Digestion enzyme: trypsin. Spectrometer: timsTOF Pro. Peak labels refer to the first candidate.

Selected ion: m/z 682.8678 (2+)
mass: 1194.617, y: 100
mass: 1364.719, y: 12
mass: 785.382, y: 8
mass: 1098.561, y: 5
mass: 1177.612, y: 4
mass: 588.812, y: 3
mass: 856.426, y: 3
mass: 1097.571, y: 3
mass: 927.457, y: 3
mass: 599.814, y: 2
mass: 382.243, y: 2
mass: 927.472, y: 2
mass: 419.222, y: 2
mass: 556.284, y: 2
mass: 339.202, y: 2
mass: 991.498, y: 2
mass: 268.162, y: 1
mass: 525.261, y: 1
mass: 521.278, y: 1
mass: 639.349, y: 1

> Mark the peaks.
419.222  y5
556.284  y6 +H
785.382  y8 +TQ
856.426  y9 +A
927.472  y10 +A
1097.571  y12 +GL
1194.617  y13 +P
268.162  b3 +AVP
1177.612  y13-NH3
588.812  y13-H2O^2
1364.719  p
339.202  internal PGLA

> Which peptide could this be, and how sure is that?
1. AVPGLAATQHSGAGK, almost certain

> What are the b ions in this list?
b3.

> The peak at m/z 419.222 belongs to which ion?
The signal at m/z 419.222 corresponds to y5, namely the last 5 residues (SGAGK), charge 1+.

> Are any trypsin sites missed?
None present.